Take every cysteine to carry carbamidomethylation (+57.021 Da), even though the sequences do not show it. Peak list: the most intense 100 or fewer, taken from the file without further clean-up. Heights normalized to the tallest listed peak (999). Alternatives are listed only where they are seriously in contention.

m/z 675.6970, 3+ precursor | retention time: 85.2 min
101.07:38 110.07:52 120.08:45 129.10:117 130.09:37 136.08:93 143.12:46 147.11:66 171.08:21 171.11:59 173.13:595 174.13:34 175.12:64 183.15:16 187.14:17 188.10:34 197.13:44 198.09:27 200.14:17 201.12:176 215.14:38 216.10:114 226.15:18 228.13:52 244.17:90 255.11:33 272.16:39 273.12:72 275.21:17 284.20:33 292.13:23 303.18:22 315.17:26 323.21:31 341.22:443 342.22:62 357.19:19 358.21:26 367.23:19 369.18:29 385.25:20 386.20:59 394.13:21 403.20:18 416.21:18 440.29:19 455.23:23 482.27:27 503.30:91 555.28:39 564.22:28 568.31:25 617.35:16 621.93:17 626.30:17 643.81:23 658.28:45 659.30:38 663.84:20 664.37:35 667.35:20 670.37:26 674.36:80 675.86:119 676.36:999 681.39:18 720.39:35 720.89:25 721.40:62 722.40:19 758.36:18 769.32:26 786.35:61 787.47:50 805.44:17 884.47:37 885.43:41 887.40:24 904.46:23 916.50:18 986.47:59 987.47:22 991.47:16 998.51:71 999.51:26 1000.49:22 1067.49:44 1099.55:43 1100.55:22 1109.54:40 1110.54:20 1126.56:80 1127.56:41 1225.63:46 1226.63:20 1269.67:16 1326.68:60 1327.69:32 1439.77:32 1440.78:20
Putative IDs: {"SLNTGIITVQNYGSHVPPK": "near certain"}
Modified residues: none
Calculated monoisotopic mass: 2024.0691 Da
Matched intensity: 59%
Backbone bonds with an ion: 15 of 18
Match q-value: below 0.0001
Neutral mass: 2024.069 Da
Ion assignments: y1 at 147.11, y2 at 244.17, y3 at 341.22, y3++ at 171.11, y4 at 440.29, y6 at 664.37, y7 at 721.40, y8 at 884.47, y9 at 998.51, y10 at 1126.56, y11 at 1225.63, y12 at 1326.68, y12++ at 663.84, y13 at 1439.77, y13++ at 720.39, y15++ at 805.44, b2 at 201.12, b3 at 315.17, b4 at 416.21, y1-H2O at 129.10, y1-NH3 at 130.09, y2-H2O at 226.15, y3-H2O at 323.21, y10-NH3 at 1109.54, y10-NH3++ at 555.28, y17-NH3++ at 904.46, b5-H2O at 455.23, b6-H2O at 568.31, b7-H2O at 681.39, a2 at 173.13, int. IT-CO at 187.14, int. NT-CO at 188.10, int. VP at 197.13, int. NT-H2O at 198.09, int. LN-CO at 200.14, int. IT at 215.14, int. NT at 216.10, int. LN at 228.13, int. NTG-H2O at 255.11, int. TGI at 272.16, int. NTG at 273.12, int. GII at 284.20, int. TGII at 385.25, int. LNTG at 386.20, imm(Q) at 101.07, imm(H) at 110.07, imm(Y) at 136.08, a2 iso1 at 174.13, y3 iso1 at 342.22, y13++ iso1 at 720.89, y7 iso1 at 722.40, y9 iso1 at 999.51, y10-NH3 iso1 at 1110.54, y10 iso1 at 1127.56, y11 iso1 at 1226.63, y12 iso1 at 1327.69, y13 iso1 at 1440.78

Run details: Sample organism: Mus musculus. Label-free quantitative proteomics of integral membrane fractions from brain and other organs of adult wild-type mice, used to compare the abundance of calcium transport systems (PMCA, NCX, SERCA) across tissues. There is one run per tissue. Sample conditions: genotype: wild type; material: spleen; extract: integral membrane fraction (carbonate-extracted); time: adult. Protease used: trypsin.